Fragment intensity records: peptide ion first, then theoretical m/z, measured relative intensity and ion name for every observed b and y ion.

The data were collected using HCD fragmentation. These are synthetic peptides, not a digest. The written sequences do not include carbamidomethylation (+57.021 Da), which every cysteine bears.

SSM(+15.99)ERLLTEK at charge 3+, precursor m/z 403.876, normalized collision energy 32
{888.515, 7} <y7>
{833.419, 3} <b7>
{759.472, 6} <y6>
{720.334, 5} <b6>
{607.250, 10} <b5>
{603.371, 6} <y5>
{561.795, 56} <y9++>
{518.279, 44} <y8++>
{490.287, 10} <y4>
{444.761, 38} <y7++>
{380.240, 14} <y6++>
{377.203, 42} <y3>
{304.129, 3} <b5++>
{276.155, 27} <y2>
{175.071, 26} <b2>
{147.113, 100} <y1>

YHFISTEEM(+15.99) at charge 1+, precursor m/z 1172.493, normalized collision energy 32
{1009.430, 2} <y8>
{1007.447, 6} <b8>
{878.404, 8} <b7>
{872.371, 2} <y7>
{749.362, 3} <b6>
{725.302, 2} <y6>
{648.314, 7} <b5>
{612.218, 2} <y5>
{561.282, 21} <b4>
{525.186, 2} <y4>
{448.198, 100} <b3>
{424.138, 1} <y3>
{301.130, 63} <b2>
{295.096, 4} <y2>
{166.053, 2} <y1>

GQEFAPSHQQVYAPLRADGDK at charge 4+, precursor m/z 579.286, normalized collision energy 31
{1332.691, 1} <y12>
{1204.632, 1} <y11>
{1105.564, 6} <y10>
{942.500, 6} <y9>
{926.969, 6} <y17++>
{891.450, 22} <y16++>
{871.463, 14} <y8>
{842.924, 6} <y15++>
{827.405, 2} <b15++>
{799.408, 7} <y14++>
{774.410, 1} <y7>
{730.878, 7} <y13++>
{710.352, 14} <y19+++>
{667.338, 21} <y18+++>
{666.849, 5} <y12++>
{661.326, 3} <y6>
{618.315, 50} <y17+++>
{602.820, 5} <y11++>
{594.636, 100} <y16+++>
{562.285, 10} <y15+++>
{553.285, 10} <y10++>
{533.274, 13} <y14+++>
{471.754, 5} <y9++>
{462.198, 1} <b4>
{436.235, 11} <y8++>
{319.161, 14} <y3>
{315.130, 15} <b3>
{262.140, 1} <y2>
{186.087, 49} <b2>
{147.113, 10} <y1>

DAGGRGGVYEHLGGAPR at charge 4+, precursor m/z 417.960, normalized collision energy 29
{836.437, 1} <y8>
{707.395, 7} <y7>
{670.327, 2} <b8>
{606.810, 4} <y12++>
{578.299, 4} <y11++>
{570.336, 41} <y6>
{549.788, 2} <y10++>
{518.603, 13} <y16+++>
{500.254, 11} <y9++>
{494.924, 100} <y15+++>
{475.916, 9} <y14+++>
{457.252, 66} <y5>
{418.722, 9} <y8++>
{400.230, 8} <y4>
{354.201, 15} <y7++>
{343.209, 1} <y3>
{285.672, 3} <y6++>
{272.172, 3} <y2>
{244.093, 1} <b3>
{187.071, 13} <b2>
{175.119, 8} <y1>

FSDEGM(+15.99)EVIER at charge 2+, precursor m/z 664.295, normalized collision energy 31
{1180.515, 45} <y10>
{1093.483, 69} <y9>
{978.456, 36} <y8>
{849.413, 100} <y7>
{812.277, 2} <b7>
{792.392, 21} <y6>
{645.357, 57} <y5>
{590.761, 5} <y10++>
{547.245, 2} <y9++>
{516.314, 42} <y4>
{479.177, 8} <b4>
{425.210, 2} <y7++>
{417.246, 61} <y3>
{396.700, 2} <y6++>
{350.135, 25} <b3>
{304.162, 38} <y2>
{235.108, 42} <b2>
{175.119, 30} <y1>

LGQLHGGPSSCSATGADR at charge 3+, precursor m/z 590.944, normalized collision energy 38
{1222.512, 5} <y13>
{1011.416, 7} <y10>
{934.474, 8} <b10>
{924.384, 9} <y9>
{847.442, 9} <b9>
{837.352, 19} <y8>
{677.321, 82} <y7>
{677.314, 82} <b14++>
{663.357, 21} <b7>
{606.336, 4} <b6>
{590.289, 57} <y6>
{549.314, 16} <b5>
{519.252, 100} <y5>
{467.741, 5} <b10++>
{424.225, 4} <b9++>
{418.204, 66} <y4>
{361.183, 7} <y3>
{299.171, 17} <b3>
{290.146, 3} <y2>
{260.130, 7} <y5++>
{175.119, 50} <y1>
{171.113, 12} <b2>

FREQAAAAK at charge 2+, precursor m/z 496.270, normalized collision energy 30
{845.426, 100} <b8>
{774.389, 92} <b7>
{703.352, 37} <b6>
{688.362, 6} <y7>
{632.315, 15} <b5>
{387.698, 11} <b7++>
{352.180, 17} <b6++>
{316.661, 4} <b5++>
{289.187, 16} <y3>
{218.150, 47} <y2>
{147.113, 76} <y1>

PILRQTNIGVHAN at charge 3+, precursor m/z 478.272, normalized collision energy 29
{1092.652, 8} <b10>
{993.584, 21} <b9>
{823.478, 25} <b7>
{709.436, 7} <b6>
{668.378, 58} <y12++>
{615.359, 6} <b11++>
{611.836, 100} <y11++>
{610.331, 9} <y6>
{608.388, 5} <b5>
{555.294, 7} <y10++>
{546.830, 8} <b10++>
{497.296, 19} <b9++>
{497.247, 20} <y5>
{412.243, 34} <b7++>
{355.221, 7} <b6++>
{341.157, 38} <y3>
{240.668, 5} <b4++>
{211.144, 23} <b2>
{204.098, 7} <y2>
{133.061, 18} <y1>